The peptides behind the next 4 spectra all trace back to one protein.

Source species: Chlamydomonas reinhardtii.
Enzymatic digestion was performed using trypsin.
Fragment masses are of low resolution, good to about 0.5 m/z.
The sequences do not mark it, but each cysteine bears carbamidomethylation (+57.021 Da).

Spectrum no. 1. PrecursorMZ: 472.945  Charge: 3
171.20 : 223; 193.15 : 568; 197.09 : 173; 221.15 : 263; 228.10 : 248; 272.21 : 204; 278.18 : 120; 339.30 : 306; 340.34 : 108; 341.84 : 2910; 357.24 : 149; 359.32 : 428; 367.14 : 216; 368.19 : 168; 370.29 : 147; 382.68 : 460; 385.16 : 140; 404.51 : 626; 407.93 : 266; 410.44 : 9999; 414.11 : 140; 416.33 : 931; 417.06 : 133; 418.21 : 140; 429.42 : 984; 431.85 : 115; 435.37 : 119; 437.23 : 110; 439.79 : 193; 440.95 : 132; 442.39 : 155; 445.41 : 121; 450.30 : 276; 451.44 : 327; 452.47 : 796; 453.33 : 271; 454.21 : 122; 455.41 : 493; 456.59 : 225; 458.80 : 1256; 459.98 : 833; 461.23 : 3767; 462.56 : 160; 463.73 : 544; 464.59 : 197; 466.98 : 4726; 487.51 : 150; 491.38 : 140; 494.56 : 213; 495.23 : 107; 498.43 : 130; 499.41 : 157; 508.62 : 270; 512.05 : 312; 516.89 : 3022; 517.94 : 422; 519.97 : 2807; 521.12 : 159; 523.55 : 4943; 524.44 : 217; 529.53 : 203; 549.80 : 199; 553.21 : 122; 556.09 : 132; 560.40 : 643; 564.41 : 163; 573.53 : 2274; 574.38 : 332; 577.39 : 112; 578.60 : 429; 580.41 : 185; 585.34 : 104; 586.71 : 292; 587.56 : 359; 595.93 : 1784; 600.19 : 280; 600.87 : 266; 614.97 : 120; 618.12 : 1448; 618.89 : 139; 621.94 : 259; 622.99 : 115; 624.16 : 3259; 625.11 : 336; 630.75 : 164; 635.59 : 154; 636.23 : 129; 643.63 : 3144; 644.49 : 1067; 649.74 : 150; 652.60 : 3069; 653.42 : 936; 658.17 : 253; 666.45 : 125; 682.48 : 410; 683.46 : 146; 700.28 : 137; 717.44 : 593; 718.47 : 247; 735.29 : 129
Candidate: LGTLNVHPSLLPR
Match probability: 0.99
Alternative assignments: none close
Peak identities: 410.44 y7^2, 466.98 p-H2O^3, 624.16 y11^2, 652.60 y12^2, 516.89 y9^2 or b10^2, 341.84 y6^2, 573.53 y10^2 or b11^2, 429.42 y12-H2O^3, 682.48 y6, 621.94 b12^2, 171.20 b2, 683.46 y6 iso1

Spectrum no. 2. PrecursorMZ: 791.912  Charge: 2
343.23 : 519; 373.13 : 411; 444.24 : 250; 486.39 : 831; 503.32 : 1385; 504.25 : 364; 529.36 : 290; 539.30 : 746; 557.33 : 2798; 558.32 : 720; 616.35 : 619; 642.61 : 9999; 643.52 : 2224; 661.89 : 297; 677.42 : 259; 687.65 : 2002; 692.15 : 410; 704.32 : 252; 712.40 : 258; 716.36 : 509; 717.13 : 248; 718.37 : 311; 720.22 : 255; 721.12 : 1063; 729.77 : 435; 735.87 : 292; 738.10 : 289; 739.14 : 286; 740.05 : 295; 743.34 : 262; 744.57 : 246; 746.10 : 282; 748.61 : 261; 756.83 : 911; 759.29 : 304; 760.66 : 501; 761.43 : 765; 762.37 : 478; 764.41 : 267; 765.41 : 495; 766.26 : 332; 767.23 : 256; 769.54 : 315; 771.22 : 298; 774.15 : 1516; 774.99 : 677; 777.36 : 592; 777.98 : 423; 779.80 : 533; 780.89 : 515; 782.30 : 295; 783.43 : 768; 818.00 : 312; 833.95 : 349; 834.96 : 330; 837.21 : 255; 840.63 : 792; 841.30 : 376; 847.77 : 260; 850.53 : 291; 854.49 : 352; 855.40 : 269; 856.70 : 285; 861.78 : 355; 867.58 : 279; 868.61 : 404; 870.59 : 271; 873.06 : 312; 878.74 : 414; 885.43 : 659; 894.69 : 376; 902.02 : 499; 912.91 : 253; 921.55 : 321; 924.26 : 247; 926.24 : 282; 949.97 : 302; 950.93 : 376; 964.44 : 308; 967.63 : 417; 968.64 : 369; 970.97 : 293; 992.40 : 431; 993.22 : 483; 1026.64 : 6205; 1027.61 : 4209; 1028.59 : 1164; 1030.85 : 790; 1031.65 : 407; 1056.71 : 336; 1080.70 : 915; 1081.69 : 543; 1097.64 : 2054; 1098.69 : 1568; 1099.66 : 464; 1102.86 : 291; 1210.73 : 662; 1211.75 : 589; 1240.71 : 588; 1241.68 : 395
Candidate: DSGLLAPEAILCPAR
Match probability: 0.99
Alternative assignments: none close
Peak identities: 1026.64 y9, 1027.61 y9 iso1, 557.33 b6, 1097.64 y10, 1098.69 y10 iso1, 503.32 y4, 1080.70 b11, 486.39 b5, 539.30 b6-H2O, 558.32 b6 iso1, 1210.73 y11, 616.35 y5, 1211.75 y11 iso1, 1240.71 b12, 1081.69 b11 iso1, 343.23 y3, 765.41 b8-H2O, 967.63 b10, 1241.68 b12 iso1, 504.25 y4 iso1, 854.49 b9, 529.36 a6, 712.40 y6-NH3

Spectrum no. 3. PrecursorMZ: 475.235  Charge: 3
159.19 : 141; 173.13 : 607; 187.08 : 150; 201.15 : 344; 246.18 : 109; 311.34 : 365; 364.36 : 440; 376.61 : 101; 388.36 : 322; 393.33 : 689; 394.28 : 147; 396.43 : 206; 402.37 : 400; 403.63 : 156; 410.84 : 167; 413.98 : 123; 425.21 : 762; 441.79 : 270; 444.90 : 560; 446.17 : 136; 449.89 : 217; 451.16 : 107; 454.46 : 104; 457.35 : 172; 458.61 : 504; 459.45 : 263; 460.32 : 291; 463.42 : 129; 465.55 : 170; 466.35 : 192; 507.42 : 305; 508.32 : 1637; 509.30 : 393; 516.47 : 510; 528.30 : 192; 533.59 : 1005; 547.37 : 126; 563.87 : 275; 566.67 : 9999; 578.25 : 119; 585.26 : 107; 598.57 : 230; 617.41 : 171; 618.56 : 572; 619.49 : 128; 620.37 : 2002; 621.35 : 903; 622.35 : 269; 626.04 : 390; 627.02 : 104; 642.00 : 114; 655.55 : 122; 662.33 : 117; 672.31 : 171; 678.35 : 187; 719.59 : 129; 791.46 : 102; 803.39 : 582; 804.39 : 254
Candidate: LGREESMLDFAR
Match probability: 0.99
Alternative assignments: none close
Peak identities: 508.32 y4, 803.39 b7, 516.47 b9^2, 402.37 b7^2, 509.30 y4 iso1, 311.34 y5^2, 804.39 b7 iso1

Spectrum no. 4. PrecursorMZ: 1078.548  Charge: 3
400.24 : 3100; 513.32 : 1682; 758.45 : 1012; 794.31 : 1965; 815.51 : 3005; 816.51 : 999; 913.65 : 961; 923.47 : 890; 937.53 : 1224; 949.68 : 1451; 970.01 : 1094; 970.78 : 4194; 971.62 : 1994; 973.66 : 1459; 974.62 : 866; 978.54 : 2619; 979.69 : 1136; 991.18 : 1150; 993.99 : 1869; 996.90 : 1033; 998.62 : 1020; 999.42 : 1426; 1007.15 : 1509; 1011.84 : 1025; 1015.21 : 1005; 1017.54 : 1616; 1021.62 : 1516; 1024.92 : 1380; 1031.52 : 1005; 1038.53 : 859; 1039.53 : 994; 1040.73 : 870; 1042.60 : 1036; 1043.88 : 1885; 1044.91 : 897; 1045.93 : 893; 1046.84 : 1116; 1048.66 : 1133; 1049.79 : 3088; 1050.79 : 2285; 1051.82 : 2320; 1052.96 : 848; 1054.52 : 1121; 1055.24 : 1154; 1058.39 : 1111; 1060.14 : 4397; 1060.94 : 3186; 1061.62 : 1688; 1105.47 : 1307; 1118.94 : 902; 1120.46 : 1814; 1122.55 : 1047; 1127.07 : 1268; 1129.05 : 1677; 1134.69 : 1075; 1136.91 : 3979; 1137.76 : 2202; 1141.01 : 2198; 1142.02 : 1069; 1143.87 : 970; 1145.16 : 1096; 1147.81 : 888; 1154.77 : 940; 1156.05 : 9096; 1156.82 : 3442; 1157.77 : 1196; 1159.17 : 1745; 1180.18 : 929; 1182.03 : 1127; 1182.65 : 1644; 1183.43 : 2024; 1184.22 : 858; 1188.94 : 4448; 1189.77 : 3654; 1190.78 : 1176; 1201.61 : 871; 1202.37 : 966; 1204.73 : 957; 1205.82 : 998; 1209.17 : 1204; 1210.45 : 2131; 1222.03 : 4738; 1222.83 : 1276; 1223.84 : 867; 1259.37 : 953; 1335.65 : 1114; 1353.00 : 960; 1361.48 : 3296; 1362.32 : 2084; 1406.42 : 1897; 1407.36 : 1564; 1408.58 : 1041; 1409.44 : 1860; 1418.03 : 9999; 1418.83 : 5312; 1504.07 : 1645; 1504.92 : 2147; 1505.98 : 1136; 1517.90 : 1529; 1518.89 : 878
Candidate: AKEESFLAALSELQPDLAVTAAYGNMLPQR
Match probability: 0.99
Alternative assignments: none close
Peak identities: 1418.03 b27^2, 970.78 y18-H2O^2, 1361.48 b26^2, 400.24 y3, 1049.79 y9, 815.51 y7, 978.54 y8, 1050.79 y9 iso1, 1504.92 y14, 1210.45 b23^2, 513.32 y4, 1517.90 b14 or y28^2, 1007.15 b19^2, 1505.98 y14 iso1, 758.45 y6, 816.51 y7 iso1, 1147.81 b11

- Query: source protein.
  Methionyl-tRNA formyltransferase, mitochondrial (CHLRE_12g560550v5, A0A2K3D5I7).

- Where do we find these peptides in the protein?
  DSGLLAPEAILCPAR (105-119), AKEESFLAALSELQPDLAVTAAYGNMLPQR (120-149), LGTLNVHPSLLPR (156-168), LGREESMLDFAR (261-272).

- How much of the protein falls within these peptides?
  The protein has 399 residues and they cover 70 of them (18%).